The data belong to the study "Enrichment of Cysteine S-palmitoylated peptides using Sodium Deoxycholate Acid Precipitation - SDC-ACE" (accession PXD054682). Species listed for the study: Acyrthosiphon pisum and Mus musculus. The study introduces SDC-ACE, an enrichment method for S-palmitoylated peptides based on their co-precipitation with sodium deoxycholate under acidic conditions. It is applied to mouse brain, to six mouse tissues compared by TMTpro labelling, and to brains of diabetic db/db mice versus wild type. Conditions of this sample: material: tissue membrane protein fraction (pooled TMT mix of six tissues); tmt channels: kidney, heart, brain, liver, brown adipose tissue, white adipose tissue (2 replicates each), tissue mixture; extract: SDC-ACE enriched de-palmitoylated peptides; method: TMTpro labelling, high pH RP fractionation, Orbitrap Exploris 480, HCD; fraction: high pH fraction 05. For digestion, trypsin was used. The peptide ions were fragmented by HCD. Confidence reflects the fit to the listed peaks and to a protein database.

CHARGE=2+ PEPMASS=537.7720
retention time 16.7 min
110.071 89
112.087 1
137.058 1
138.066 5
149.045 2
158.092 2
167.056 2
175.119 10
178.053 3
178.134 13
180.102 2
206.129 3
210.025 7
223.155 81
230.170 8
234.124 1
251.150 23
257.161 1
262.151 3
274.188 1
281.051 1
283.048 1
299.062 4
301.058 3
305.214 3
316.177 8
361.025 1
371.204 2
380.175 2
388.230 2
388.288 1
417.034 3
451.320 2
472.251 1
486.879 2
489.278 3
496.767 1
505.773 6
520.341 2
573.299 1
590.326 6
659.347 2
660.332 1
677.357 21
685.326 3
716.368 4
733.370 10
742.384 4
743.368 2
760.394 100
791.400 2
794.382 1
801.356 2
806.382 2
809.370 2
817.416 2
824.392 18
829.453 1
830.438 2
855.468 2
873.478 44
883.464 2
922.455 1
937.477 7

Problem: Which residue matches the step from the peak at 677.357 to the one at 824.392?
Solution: The interval measures 147.035 and matches methionine (M) with oxidation, residue mass 147.035.

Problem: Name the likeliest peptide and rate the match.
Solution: HIM[Oxidation]STTNVR (confidence 0.99)

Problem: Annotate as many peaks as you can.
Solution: 760.39 (y7-CH4SO), 110.07 (imm H), 223.16 (a2), 873.48 (y8-CH4SO), 251.15 (b2), 677.36 (y6), 824.39 (y7), 175.12 (y1), 937.48 (y8), 505.77 (prec-CH4SO++), 590.33 (y5), 489.28 (y4), 371.20 (y3-NH3), 806.38 (y7-H2O), 158.09 (y1-NH3), 388.23 (y3), 380.18 (b3-H2O), 801.36 (b7), 659.35 (y6-H2O), 257.16 (y2-NH3), 472.25 (y4-NH3), 112.09 (imm R-NH3), 660.33 (y6-NH3), 274.19 (y2), 573.30 (y5-NH3)

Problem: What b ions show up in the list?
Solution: b2 and b7.

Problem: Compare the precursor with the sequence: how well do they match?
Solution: That is an error of +0.6 ppm, since the calculated m/z is 537.7717.

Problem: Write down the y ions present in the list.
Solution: y1, y2, y3, y4, y5, y6, y7 and y8.